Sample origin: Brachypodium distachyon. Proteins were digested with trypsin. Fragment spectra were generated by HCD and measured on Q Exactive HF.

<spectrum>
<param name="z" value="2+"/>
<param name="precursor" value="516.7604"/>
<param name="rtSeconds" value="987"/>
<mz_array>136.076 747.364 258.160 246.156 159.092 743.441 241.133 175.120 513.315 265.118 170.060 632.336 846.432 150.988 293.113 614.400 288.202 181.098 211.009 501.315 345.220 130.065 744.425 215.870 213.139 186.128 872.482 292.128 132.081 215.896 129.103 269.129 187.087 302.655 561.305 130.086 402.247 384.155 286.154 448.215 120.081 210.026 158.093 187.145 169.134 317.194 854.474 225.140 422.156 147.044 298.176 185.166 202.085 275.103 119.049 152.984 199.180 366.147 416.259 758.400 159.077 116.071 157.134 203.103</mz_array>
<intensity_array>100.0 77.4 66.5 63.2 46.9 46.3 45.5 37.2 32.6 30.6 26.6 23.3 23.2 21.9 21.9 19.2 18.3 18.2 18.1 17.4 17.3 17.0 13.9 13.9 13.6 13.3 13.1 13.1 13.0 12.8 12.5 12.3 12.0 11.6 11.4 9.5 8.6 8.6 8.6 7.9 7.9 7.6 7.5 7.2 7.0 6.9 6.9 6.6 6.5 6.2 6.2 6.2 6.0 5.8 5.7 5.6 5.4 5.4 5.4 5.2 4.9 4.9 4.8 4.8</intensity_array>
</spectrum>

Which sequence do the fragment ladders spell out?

The precursor at m/z 516.7604, charge 2+, has a neutral mass of 1031.506 Da.

Take water plus a proton (19.018) as the start and read the y series from the C-terminus:
y1 175.120: +156.102 = R
y2 246.156: +71.036 = A
y4 448.215: +202.059 = a mass that would fit A + M, or D + S
y5 561.305: +113.090 = L/I
y6 632.336: +71.031 = A
y7 747.364: +115.028 = D
y8 846.432: +99.068 = V
From the final y ion to the whole peptide (MH+): 186.08 = W

That gives WVDAL[gap 202.059]AR; these steps do not settle the rest. Leu and Ile weigh the same, so both are written L.

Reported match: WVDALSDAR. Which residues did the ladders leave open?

Gap 202.059 -> SD (202.059)
Its calculated mass is 1031.504 Da, and the precursor gives 1031.506.

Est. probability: 99%
Fragment annotation: y1-NH3 (158.093) | imm. W (159.092) | y1 (175.120) | y2 (246.156) | a2 (258.160) | b2 (286.154) | y4 (448.215) | y5 (561.305) | y6 (632.336) | y7 (747.364) | y8 (846.432)